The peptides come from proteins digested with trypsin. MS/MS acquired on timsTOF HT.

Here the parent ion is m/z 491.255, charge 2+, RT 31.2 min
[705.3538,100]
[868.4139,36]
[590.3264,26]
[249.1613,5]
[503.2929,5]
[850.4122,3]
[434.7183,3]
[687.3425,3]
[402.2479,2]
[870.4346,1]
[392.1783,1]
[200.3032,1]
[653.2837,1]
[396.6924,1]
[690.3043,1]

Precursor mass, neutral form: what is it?
Subtract 1.00728 from the m/z and multiply the result by 2: 980.495 Da.

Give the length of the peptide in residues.
The peptide has 8 residues.

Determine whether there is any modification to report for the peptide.
No.

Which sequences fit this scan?
1. LYDSTQVR, confident

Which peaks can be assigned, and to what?
y3 402.25
y4 503.29
y5 590.33
y6 705.35
y7 868.41
y7(2+) 434.72
b3 392.18
y6-H2O 687.34
y7-H2O 850.41
b6-H2O 690.30
a2 249.16

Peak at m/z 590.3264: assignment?
The peak at m/z 590.3264 comes from y5, that is, the last 5 residues (STQVR), charge 1+.

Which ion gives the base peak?
Ion y6 is the peak at m/z 705.3538: the last 6 residues (DSTQVR), charge 1+.